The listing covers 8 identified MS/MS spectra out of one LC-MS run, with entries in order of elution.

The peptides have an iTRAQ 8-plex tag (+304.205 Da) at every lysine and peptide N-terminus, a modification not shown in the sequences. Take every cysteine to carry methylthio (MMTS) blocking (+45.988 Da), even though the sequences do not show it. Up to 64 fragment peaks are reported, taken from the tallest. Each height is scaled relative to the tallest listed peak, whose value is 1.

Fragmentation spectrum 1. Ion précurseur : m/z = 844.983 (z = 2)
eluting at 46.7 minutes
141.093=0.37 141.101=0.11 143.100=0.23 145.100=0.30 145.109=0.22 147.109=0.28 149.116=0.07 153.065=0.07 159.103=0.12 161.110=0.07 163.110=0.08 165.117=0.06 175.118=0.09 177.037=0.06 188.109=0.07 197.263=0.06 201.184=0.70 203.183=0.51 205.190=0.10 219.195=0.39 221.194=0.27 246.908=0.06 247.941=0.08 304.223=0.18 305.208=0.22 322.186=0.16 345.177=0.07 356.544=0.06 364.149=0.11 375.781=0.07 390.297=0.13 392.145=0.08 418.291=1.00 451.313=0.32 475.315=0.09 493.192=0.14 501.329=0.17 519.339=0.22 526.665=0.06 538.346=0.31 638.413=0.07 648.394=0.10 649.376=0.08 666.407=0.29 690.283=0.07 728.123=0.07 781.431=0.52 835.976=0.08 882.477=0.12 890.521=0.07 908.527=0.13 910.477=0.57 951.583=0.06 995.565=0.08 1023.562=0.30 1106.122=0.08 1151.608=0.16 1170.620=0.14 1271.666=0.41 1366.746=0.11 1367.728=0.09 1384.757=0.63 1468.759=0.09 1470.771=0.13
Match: LTFDEIQSK - 0.99
Calculated monoisotopic mass: 1687.9606 Da
Share of listed intensity explained: 47%
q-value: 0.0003
Interpreted peaks:
* 305.21 = tag ion
* 364.15 = int TFD
* 390.30 = a1+
* 418.29 = b1+
* 451.31 = y1+
* 493.19 = int TFDE
* 501.33 = b2-H2O+
* 519.34 = b2+
* 538.35 = y2+
* 638.41 = a3+
* 648.39 = b3-H2O+
* 649.38 = y3-NH3+
* 666.41 = b3+
* 781.43 = b4+
* 835.98 = precursor-H2O++
* 882.48 = a5+
* 890.52 = y5-H2O+
* 908.53 = y5+
* 910.48 = b5+
* 995.57 = a6+
* 1023.56 = b6+
* 1151.61 = b7+
* 1170.62 = y7+
* 1271.67 = y8+

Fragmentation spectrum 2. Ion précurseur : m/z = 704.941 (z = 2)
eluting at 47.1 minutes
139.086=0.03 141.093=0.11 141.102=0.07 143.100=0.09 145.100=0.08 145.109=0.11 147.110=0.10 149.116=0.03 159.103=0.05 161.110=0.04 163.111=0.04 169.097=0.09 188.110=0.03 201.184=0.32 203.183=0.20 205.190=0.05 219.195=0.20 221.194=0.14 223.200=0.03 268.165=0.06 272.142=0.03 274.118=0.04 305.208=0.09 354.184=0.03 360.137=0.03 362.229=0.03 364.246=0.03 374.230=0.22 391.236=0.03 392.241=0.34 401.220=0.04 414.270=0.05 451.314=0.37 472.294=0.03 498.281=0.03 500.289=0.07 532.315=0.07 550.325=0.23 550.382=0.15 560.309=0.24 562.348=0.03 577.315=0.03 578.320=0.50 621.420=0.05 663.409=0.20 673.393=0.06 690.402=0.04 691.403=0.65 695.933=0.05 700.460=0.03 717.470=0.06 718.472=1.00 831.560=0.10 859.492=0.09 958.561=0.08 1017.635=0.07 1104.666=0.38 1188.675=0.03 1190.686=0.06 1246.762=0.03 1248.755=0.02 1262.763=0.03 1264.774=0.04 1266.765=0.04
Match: SWIPAVK - 0.99
Calculated monoisotopic mass: 1407.8699 Da
Share of listed intensity explained: 58%
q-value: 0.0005
Protein match: Chlorophyll a-b binding protein, chloroplastic (LOC123189406, W5AY52)
Species: Triticum aestivum
Interpreted peaks:
* 141.10 = int PA-CO
* 169.10 = int PA
* 268.17 = int PAV
* 364.25 = a1+
* 392.24 = b1+
* 451.31 = y1+
* 550.33 = a2+
* 550.38 = y2+
* 560.31 = b2-H2O+
* 578.32 = b2+
* 621.42 = y3+
* 663.41 = a3+
* 673.39 = b3-H2O+
* 691.40 = b3+
* 695.93 = precursor-H2O++
* 700.46 = y4-H2O+
* 718.47 = y4+
* 831.56 = y5+
* 859.49 = b5+
* 958.56 = b6+
* 1017.64 = y6+

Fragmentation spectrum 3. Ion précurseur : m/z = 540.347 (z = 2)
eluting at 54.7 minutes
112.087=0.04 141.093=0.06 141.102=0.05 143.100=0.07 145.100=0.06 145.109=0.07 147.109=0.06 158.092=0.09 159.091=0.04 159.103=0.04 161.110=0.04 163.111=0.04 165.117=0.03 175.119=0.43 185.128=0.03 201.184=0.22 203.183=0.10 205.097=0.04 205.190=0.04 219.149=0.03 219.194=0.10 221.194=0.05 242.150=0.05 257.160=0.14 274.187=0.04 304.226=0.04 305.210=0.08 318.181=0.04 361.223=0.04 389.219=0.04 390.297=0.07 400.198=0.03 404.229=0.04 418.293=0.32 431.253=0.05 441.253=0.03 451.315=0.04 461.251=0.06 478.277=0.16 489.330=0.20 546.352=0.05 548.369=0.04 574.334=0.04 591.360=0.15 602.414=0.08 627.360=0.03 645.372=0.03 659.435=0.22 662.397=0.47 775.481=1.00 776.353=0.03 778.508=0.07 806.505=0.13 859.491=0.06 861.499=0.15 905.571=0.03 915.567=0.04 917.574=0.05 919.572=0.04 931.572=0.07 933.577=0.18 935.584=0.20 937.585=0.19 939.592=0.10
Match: LALGFVR - 0.99
Calculated monoisotopic mass: 1078.6806 Da
Share of listed intensity explained: 47%
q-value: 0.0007
Interpreted peaks:
* 112.09 = imm(R-NH3)
* 158.09 = y1-NH3+
* 175.12 = y1+
* 185.13 = int AL
* 205.10 = int GF
* 242.15 = int ALG
* 257.16 = y2-NH3+
* 274.19 = y2+
* 305.21 = tag ion
* 318.18 = int LGF
* 389.22 = int ALGF
* 390.30 = a1+
* 404.23 = y3-NH3+
* 418.29 = b1+
* 461.25 = y4-NH3+
* 478.28 = y4+
* 489.33 = b2+
* 574.33 = y5-NH3+
* 591.36 = y5+
* 602.41 = b3+
* 645.37 = y6-NH3+
* 659.44 = b4+
* 662.40 = y6+
* 778.51 = a5+
* 806.51 = b5+
* 905.57 = b6+

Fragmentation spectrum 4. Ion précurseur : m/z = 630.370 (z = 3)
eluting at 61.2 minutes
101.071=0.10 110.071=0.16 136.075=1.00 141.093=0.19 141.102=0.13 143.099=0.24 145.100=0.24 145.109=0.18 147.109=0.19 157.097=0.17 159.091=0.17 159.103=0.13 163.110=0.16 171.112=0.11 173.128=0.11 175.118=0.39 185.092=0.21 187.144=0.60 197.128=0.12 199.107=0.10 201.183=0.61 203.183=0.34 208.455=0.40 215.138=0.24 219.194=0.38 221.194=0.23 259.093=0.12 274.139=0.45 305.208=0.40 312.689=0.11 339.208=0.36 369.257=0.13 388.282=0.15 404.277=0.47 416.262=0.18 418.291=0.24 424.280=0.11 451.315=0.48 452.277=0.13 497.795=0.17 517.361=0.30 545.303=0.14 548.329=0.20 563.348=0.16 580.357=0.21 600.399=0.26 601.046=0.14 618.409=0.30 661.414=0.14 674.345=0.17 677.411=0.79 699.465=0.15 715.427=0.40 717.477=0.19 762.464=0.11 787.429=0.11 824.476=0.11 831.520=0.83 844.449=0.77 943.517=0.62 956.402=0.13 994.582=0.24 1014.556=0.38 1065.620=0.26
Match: VLTVNYAFPEK - 0.99
Calculated monoisotopic mass: 1888.0920 Da
Share of listed intensity explained: 36%
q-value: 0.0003
Interpreted peaks:
* 136.08 = imm(Y)
* 305.21 = tag ion
* 339.21 = y3++
* 404.28 = b1+
* 451.32 = y1+
* 517.36 = b2+
* 580.36 = y2+
* 600.40 = b3-H2O+
* 618.41 = b3+
* 677.41 = y3+
* 699.47 = b4-H2O+
* 717.48 = b4+
* 824.48 = y4+
* 831.52 = b5+
* 994.58 = b6+
* 1065.62 = b7+

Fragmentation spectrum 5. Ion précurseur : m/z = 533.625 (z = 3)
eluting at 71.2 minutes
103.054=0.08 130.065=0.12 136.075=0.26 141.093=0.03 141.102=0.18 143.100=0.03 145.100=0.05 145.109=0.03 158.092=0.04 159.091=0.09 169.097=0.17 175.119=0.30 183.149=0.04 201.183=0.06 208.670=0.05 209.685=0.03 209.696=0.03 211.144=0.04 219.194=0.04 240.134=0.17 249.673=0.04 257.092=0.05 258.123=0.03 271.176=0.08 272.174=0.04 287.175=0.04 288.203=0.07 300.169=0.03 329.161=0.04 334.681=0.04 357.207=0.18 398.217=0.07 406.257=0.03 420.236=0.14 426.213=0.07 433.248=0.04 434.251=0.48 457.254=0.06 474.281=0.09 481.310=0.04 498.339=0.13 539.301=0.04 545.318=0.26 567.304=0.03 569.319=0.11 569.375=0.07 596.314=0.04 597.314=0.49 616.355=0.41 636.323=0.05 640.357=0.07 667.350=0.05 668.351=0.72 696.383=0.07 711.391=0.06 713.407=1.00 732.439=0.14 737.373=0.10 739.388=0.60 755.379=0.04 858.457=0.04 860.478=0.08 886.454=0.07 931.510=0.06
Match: EYAAFPAAWLR - 0.99
Calculated monoisotopic mass: 1597.8560 Da
Share of listed intensity explained: 77%
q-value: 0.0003
Interpreted peaks:
* 136.08 = imm(Y)
* 141.10 = int PA-CO
* 158.09 = y1-NH3+
* 159.09 = imm(W)
* 169.10 = int PA
* 175.12 = y1+
* 240.13 = int PAA
* 258.12 = int AW
* 271.18 = y2-NH3+
* 288.20 = y2+
* 300.17 = y5-NH3++
* 329.16 = int AAW
* 357.21 = y6++
* 406.26 = a1+
* 426.21 = int PAAW
* 434.25 = b1+
* 457.25 = y3-NH3+
* 474.28 = y3+
* 545.32 = y4+
* 569.32 = a2+
* 597.31 = b2+
* 616.36 = y5+
* 640.36 = a3+
* 668.35 = b3+
* 696.38 = y6-NH3+
* 711.39 = a4+
* 713.41 = y6+
* 739.39 = b4+
* 860.48 = y7+
* 886.45 = b5+
* 931.51 = y8+

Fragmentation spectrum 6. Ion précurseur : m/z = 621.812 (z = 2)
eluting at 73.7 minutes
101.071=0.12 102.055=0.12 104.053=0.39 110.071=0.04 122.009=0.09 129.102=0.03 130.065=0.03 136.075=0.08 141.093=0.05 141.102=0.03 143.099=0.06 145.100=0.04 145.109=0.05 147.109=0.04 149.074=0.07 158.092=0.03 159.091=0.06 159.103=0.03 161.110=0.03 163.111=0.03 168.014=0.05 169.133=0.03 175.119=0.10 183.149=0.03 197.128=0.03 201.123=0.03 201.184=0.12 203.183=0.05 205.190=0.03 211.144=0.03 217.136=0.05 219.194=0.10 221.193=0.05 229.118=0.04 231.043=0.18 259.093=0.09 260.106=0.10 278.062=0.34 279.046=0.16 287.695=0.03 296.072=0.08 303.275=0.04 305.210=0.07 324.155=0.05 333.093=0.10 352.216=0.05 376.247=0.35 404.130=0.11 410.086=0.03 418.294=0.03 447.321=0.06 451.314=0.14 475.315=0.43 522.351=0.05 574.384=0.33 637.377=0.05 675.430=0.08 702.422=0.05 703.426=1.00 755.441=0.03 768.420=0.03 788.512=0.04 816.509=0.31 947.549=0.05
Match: AVVEIMQC - 0.99
Calculated monoisotopic mass: 1241.6125 Da
Share of listed intensity explained: 63%
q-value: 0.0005
Protein match: Enoyl reductase (ER) domain-containing protein (LOC123156878, A0A3B6SI63)
Species: Triticum aestivum
Interpreted peaks:
* 101.07 = imm(Q)
* 102.06 = imm(E)
* 104.05 = imm(M)
* 168.01 = y1+
* 201.12 = int VE-CO
* 229.12 = int VE
* 260.11 = int MQ
* 278.06 = y2-H2O+
* 279.05 = y2-NH3+
* 296.07 = y2+
* 305.21 = tag ion
* 376.25 = b1+
* 410.09 = y3-NH3+
* 447.32 = a2+
* 475.32 = b2+
* 574.38 = b3+
* 675.43 = a4+
* 703.43 = b4+
* 788.51 = a5+
* 816.51 = b5+
* 947.55 = b6+

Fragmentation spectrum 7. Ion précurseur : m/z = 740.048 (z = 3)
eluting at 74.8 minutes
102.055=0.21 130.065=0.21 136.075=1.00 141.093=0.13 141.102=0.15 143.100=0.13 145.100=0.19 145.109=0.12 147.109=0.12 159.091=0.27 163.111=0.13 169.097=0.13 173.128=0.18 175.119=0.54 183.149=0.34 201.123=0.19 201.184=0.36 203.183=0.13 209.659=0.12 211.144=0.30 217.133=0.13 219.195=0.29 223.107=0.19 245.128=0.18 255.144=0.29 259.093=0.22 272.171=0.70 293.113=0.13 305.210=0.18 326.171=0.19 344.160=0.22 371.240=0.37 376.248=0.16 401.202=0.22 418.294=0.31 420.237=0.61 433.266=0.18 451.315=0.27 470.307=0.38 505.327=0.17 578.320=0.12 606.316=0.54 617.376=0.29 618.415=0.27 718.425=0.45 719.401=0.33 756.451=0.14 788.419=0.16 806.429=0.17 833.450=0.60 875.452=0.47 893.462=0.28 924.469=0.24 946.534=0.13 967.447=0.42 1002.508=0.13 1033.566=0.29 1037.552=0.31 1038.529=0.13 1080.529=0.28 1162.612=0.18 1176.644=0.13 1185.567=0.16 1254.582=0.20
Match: DWLSSYESLDTFVVPR - 0.99
Calculated monoisotopic mass: 2217.1261 Da
Share of listed intensity explained: 56%
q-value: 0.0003
Interpreted peaks:
* 102.06 = imm(E)
* 136.08 = imm(Y)
* 159.09 = imm(W)
* 173.13 = int LS-CO
* 175.12 = y1+
* 201.12 = int LS
* 255.14 = y2-NH3+
* 272.17 = y2+
* 293.11 = int YE
* 305.21 = tag ion
* 371.24 = y3+
* 420.24 = b1+
* 470.31 = y4+
* 578.32 = a2+
* 606.32 = b2+
* 617.38 = y5+
* 718.43 = y6+
* 719.40 = b3+
* 788.42 = b4-H2O+
* 806.43 = b4+
* 833.45 = y7+
* 875.45 = b5-H2O+
* 893.46 = b5+
* 946.53 = y8+
* 1033.57 = y9+
* 1162.61 = y10+
* 1185.57 = b7+
* 1254.58 = b8-H2O+

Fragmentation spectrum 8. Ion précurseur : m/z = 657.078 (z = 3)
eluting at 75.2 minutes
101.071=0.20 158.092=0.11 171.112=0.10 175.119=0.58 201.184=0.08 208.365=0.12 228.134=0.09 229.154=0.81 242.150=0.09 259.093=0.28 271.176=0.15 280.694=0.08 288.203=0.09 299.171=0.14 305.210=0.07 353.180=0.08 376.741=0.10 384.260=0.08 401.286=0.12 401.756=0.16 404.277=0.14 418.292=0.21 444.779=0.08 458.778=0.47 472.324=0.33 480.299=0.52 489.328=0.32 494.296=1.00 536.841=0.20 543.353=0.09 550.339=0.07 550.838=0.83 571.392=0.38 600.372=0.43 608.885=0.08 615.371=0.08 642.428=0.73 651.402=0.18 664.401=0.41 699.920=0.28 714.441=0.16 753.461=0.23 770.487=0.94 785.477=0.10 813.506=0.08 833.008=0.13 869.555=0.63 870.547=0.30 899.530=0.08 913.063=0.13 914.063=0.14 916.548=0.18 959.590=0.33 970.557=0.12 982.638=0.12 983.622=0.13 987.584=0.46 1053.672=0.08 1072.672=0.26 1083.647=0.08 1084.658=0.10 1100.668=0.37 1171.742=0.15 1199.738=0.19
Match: VRLENALVQAVALLR - 0.99
Calculated monoisotopic mass: 1968.2151 Da
Share of listed intensity explained: 75%
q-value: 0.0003
Interpreted peaks:
* 101.07 = imm(Q)
* 158.09 = y1-NH3+
* 171.11 = int AV
* 175.12 = y1+
* 228.13 = int VQ
* 242.15 = int AVA
* 271.18 = y2-NH3+
* 280.69 = b2++
* 288.20 = y2+
* 299.17 = int NAL
* 305.21 = tag ion
* 384.26 = y3-NH3+
* 401.29 = y3+
* 401.76 = b4++
* 404.28 = b1+
* 458.78 = b5++
* 472.32 = y4+
* 494.30 = b6++
* 543.35 = b2-NH3+
* 550.84 = b7++
* 571.39 = y5+
* 600.37 = b8++
* 642.43 = y6+
* 651.40 = precursor-NH3+++
* 664.40 = b9++
* 699.92 = b10++
* 753.46 = y7-NH3+
* 770.49 = y7+
* 785.48 = b4-NH3+
* 833.01 = b13-NH3++
* 869.56 = y8+
* 899.53 = b5-NH3+
* 916.55 = b5+
* 959.59 = a6+
* 970.56 = b6-NH3+
* 982.64 = y9+
* 987.58 = b6+
* 1053.67 = y10+
* 1072.67 = a7+
* 1083.65 = b7-NH3+
* 1084.66 = b7-NH3+ isotope
* 1100.67 = b7+
* 1171.74 = a8+
* 1199.74 = b8+

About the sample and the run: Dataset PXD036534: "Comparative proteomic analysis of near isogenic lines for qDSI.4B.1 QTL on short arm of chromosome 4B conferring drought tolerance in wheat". The sample material stems from Triticum aestivum. Near-isogenic wheat lines differing at the drought tolerance QTL qDSI.4B.1 on chromosome 4BS (tolerant versus susceptible isolines) were grown under well-watered or drought stress conditions, and flag leaves were sampled 7 days after anthesis. Leaf proteomes were compared by iTRAQ 8-plex labelling to find proteins behind the tolerance, with three biological replicates. Flag leaf protein extracted in SDS buffer, chloroform/methanol precipitated, trypsin digested, reduced/alkylated (TCEP/MMTS), iTRAQ 8-plex labelled and pooled; high-pH C18 fractionation into 12 fractions; nanoLC C18 on Q Exactive HF, data-dependent MS/MS. The sample: strain: near-isogenic line pair qDSI.4B.1-8; material: flag leaf; time: 7 days after anthesis; fraction: 8. Protease for the digest: trypsin. Acquired on Q Exactive HF.